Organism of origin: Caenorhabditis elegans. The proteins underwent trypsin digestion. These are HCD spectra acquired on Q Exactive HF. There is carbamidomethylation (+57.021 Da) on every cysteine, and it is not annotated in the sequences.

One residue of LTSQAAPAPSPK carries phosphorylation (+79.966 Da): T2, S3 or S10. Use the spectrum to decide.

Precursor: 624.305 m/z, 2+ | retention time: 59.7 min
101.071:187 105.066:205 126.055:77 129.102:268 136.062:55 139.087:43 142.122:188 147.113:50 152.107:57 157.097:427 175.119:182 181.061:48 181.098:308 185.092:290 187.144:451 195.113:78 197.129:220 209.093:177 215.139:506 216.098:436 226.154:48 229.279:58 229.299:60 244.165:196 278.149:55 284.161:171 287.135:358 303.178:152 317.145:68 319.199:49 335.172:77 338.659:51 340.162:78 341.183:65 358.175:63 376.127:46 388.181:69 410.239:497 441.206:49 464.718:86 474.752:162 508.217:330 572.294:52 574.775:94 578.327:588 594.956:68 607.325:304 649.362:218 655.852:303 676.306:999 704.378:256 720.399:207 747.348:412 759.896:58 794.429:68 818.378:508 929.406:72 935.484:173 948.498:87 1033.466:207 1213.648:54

Site: S10. Peptide: LTSQAAPAPS[Phospho]PK. The ions y6 at 676.306, y7 at 747.348 and y8 at 818.378 fit S10 and not S3. With the modification on S10 there is a fit to b2 at 215.139, y6 at 676.306 and y8 at 818.378; with it on T2 there is not.

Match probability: 0.99
Interpreted peaks: y6 = 676.306 | y6-H3PO4 = 578.327 | y8 = 818.378 | b2 = 215.139 | y4-H3PO4 = 410.239 | a2 = 187.144 | int. SQ = 216.098 | y7 = 747.348 | int. SQA = 287.135 | y4 = 508.217 | y1-H2O = 129.102 | b2-H2O = 197.129 | y7-H3PO4 = 649.362 | y10 = 1033.466 | y8-H3PO4 = 720.399 | y2 = 244.165 | imm(Q) = 101.071 | y10-H3PO4 = 935.484 | b3-H2O = 284.161 | y9-H2O++ = 464.718 | y9-NH3 = 929.406 | int. TSQA = 388.181 | int. TSQ = 317.145 | int. SQAA = 358.175 | b6 = 572.294 | y6++ = 338.659 | y1 = 147.113 | y2-H2O = 226.154